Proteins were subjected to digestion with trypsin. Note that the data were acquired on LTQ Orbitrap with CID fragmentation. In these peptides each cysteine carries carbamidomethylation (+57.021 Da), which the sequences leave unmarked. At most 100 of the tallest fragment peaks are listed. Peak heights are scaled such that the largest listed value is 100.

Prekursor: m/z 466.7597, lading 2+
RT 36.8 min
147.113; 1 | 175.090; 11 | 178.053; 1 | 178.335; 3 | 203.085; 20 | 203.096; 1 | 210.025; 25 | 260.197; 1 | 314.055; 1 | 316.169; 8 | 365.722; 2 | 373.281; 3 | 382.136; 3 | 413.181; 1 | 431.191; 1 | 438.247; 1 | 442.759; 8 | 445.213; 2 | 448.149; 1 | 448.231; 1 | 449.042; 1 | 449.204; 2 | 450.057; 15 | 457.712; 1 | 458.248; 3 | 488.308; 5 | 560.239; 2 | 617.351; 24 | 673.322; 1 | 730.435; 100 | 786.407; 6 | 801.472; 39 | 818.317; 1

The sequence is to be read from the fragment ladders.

At charge 2+, a precursor m/z of 466.7597 gives a neutral mass of 931.505 Da.

The y series goes from the C-terminus, and its starting value is water plus a proton (19.018):
y1 147.113: +128.095 = K
y2 260.197: +113.084 = L/I
y3 373.281: +113.084 = L/I
y4 488.308: +115.027 = D
y5 617.351: +129.043 = E
y6 730.435: +113.084 = L/I
y7 801.472: +71.037 = A
Subtract the last y ion from the whole peptide (MH+): 131.04 = M

From the N-terminus, the b series, with one proton (1.007) as its origin:
b2 203.085: +202.078 = a gap that fits A + M, or D + S, or T + T (order open)
b3 316.169: +113.084 = L/I
b4 445.213: +129.044 = E
b5 560.239: +115.026 = D
b6 673.322: +113.083 = L/I
b7 786.407: +113.085 = L/I
The gap from the last b ion to the whole peptide (MH+, less water) is 128.09, which corresponds to K

Match: MALEDLIK, calculated mass 931.505 Da. The ladders do not distinguish L from I.

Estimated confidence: 0.99
Matched peaks: 147.113 (y1), 260.197 (y2), 373.281 (y3), 488.308 (y4), 617.351 (y5), 730.435 (y6), 365.722 (y6(2+)), 801.472 (y7), 203.085 (b2), 316.169 (b3), 445.213 (b4), 560.239 (b5), 673.322 (b6), 786.407 (b7), 175.090 (a2), 458.248 (p-NH3(2+))